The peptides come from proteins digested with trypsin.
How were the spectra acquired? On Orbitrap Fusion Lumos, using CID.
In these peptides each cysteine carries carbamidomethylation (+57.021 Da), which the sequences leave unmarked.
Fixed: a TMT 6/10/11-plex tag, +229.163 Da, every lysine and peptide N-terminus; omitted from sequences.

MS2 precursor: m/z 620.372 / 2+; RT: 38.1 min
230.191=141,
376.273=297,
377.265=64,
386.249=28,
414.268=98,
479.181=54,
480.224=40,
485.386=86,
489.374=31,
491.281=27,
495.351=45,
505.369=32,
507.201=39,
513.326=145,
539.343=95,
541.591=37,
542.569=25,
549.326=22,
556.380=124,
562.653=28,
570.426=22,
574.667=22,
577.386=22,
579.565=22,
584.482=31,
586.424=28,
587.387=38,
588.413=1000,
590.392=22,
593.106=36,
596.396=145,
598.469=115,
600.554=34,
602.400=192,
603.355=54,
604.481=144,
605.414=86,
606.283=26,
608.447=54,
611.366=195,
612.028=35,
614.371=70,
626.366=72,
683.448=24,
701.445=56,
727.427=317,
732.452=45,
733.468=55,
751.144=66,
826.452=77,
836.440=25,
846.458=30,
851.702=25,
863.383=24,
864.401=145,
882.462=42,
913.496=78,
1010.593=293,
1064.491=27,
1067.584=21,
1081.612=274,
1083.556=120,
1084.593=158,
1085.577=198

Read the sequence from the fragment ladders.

In neutral form, the 2+ precursor at m/z 620.372 has a mass of 1238.729 Da.

y series, read from the C-terminus, starting from water plus a proton (19.018):
y1 376.273: +357.255 = K(+229.16)
y2 539.343: +163.070 = Y
y3 626.366: +87.023 = S
y4 727.427: +101.061 = T
Last y ion to MH+: 512.31 = a gap that fits P + W, after taking off the terminal +229.16 (order open)

Reading the b ions from the N-terminus, with a proton (1.007) as the start:
b2 414.268: +413.261 = a gap that fits P + S, after taking off the terminal +229.16 (order open)
b3 513.326: +99.058 = V
b4 614.371: +101.045 = T
Beyond the last b ion, up to the whole peptide (MH+, less water): 607.36 = an unassigned stretch

Putting the steps together: [413.261]VTSYK. This is not a full sequence.

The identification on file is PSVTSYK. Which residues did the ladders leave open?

[TMT6plex]-PS accounts for the 413.261 gap (calc. 413.248).
Calculated mass 1238.728 Da; observed 1238.729 Da.

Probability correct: 99%
Fragment ions: y1 376.27, a2 386.25, b2 414.27, b3 513.33, y2 539.34, prec-H2O(2+) 611.37, b4 614.37, y3 626.37, y4 727.43, b6-H2O 846.46, y6 913.50